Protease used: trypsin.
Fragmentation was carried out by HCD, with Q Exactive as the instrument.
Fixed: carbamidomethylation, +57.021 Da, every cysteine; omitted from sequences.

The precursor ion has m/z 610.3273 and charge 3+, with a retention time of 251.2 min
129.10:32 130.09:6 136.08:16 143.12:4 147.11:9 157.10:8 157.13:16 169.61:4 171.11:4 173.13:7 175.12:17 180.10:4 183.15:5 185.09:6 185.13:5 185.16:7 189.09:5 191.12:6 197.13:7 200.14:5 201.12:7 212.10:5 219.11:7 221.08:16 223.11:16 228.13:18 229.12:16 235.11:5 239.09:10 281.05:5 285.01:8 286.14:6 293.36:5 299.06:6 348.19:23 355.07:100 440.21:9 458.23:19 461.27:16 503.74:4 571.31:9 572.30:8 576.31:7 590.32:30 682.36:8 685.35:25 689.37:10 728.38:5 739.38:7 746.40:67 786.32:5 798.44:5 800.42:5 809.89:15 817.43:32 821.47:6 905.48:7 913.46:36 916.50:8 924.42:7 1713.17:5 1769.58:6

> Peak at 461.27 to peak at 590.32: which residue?
Difference 129.05, in line with glutamate (E) (residue mass 129.04).

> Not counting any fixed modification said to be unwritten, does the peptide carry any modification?
No.

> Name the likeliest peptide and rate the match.
SPTTAINLDVAGVELNSK
Certainty: high

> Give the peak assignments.
147.11 y1; 348.19 y3; 461.27 y4; 590.32 y5; 689.37 y6; 746.40 y7; 817.43 y8; 916.50 y9; 185.09 b2; 286.14 b3; 458.23 b5; 571.31 b6; 685.35 b7; 798.44 b8; 913.46 b9; 129.10 y1-H2O; 130.09 y1-NH3; 572.30 y5-H2O; 728.38 y7-H2O; 800.42 y8-NH3; 440.21 b5-H2O; 157.10 a2; 143.12 int VA-CO; 157.13 int AI-CO; 171.11 int VA; 185.13 int AI; 200.14 int IN-CO; 201.12 int LD-CO; 228.13 int IN; 229.12 int LD